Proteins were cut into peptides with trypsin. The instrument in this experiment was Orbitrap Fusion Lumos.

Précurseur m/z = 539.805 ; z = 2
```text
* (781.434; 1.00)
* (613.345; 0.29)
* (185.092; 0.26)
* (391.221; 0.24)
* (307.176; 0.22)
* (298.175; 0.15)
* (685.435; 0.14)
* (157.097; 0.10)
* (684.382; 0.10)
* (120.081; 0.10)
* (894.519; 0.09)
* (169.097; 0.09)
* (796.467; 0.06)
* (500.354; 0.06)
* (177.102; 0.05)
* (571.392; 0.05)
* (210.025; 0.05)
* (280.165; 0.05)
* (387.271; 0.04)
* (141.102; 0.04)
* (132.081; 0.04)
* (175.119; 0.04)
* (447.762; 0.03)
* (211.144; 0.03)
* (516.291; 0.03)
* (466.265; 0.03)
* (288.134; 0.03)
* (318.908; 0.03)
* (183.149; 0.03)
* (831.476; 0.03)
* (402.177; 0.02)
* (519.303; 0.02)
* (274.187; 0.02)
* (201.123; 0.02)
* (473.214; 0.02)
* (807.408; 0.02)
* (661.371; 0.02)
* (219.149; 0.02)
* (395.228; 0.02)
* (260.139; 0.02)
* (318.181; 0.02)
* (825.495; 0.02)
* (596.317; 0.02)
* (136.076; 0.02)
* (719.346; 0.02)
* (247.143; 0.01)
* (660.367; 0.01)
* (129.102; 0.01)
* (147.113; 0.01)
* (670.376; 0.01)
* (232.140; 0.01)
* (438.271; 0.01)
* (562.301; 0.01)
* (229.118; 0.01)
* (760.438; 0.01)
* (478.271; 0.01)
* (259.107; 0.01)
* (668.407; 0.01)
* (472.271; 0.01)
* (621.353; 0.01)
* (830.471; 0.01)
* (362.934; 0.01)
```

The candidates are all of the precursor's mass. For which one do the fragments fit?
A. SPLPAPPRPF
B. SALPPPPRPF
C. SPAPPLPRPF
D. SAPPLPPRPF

Candidate A: SPLPAPPRPF. Matched b and y ions: 13 for A, 5 for B, 5 for C and 5 for D.

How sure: almost certain
Peak identities: y7 781.434, y5 613.345, b2 185.092, y7(2+) 391.221, y5(2+) 307.176, b3 298.175, a2 157.097, y6 684.382, imm F 120.081, y8 894.519, internal-PA 169.097, b3-H2O 280.165, internal-PA-CO 141.102, y8(2+) 447.762, internal-PL 211.144, y4 516.291, b5 466.265, internal-PL-CO 183.149, internal-PAPPR 519.303, b4 395.228, y5-NH3 596.317, b7 660.367, a5 438.271